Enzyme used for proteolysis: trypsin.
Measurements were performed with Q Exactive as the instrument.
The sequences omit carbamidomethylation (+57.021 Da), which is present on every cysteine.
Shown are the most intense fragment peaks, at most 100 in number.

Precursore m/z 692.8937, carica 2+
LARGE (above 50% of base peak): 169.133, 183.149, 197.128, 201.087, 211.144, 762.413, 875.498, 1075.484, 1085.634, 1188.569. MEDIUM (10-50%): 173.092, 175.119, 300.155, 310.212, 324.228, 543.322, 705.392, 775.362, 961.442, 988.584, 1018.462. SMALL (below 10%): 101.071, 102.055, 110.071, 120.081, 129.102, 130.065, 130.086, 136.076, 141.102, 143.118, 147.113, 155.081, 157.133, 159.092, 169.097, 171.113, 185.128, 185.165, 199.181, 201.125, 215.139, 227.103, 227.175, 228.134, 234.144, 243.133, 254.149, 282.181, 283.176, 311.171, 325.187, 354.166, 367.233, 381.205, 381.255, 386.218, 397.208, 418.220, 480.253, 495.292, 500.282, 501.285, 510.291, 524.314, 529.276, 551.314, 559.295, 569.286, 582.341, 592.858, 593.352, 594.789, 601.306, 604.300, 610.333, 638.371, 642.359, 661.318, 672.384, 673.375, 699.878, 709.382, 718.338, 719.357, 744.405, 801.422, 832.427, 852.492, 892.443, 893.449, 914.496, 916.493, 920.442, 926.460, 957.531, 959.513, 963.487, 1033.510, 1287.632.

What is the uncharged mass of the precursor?
It is 1383.773 Da, since (m/z − 1.00728) × 2 gives that value.

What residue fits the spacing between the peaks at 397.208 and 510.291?
The interval measures 113.083 and matches leucine or isoleucine (L/I), residue mass 113.084.

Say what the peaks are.
102.055 imm. E, 120.081 imm. F, 129.102 y1-18, 130.086 y1-17, 147.113 y1, 173.092 a2, 201.087 b2, 228.134 internal GGL, 234.144 y2, 300.155 b3, 310.212 internal VPI, 324.228 internal PII, 325.187 internal IGPG, 397.208 b4, 510.291 b5, 543.322 y11^2, 551.314 y5, 592.858 y12^2, 705.392 y7, 744.405 y8-18, 762.413 y8, 875.498 y9, 988.584 y10, 1085.634 y11

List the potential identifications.
AEVPIIGPGGLFSK
Est. probability: 0.99

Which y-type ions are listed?
y1, y2, y5, y7, y8, y9, y10, y11 and y12.

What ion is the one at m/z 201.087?
mz=201.087; ion=b2; description=the first 2 residues (AE), charge 1+

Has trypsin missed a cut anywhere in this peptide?
The peptide contains none.